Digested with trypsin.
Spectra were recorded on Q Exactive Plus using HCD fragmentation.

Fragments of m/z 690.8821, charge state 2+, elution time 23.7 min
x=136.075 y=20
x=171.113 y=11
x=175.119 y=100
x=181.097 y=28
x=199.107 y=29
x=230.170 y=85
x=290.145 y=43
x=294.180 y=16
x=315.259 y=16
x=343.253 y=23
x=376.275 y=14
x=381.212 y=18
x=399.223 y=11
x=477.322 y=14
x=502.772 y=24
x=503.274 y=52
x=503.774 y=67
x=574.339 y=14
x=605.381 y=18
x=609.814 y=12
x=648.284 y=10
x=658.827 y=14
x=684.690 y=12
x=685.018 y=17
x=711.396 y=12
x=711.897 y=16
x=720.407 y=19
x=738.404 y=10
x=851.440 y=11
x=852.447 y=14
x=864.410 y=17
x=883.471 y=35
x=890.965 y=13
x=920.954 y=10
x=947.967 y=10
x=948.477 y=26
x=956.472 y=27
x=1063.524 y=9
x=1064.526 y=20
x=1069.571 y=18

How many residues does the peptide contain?
Residue count: 10.

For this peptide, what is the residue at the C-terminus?
The residue is lysine (K).

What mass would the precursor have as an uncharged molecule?
Taking the proton mass 1.00728 off the m/z and then multiplying by 2 gives 1379.750 Da.

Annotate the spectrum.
{"cleaved tag": 230.170, "y5": 883.471, "b2": 199.107, "b2-H2O": 181.097, "immonium Y": 136.075, "y4": 720.407, "y7": 1069.571, "b4-H2O": 381.212, "y3": 605.381, "b3-H2O": 294.180, "y1": 376.275, "y2": 477.322, "b4": 399.223, "a2": 171.113}

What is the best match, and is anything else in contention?
PTISVYDQTK(+229.16) [99%]

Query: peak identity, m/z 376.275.
That's y1 at m/z 376.275, in other words the last residue (K), charge 1+.

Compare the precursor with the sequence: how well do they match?
Expected m/z 690.8822; deviation -0.2 ppm.

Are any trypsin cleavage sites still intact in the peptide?
No.

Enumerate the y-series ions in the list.
y1, y2, y3, y4, y5 and y7.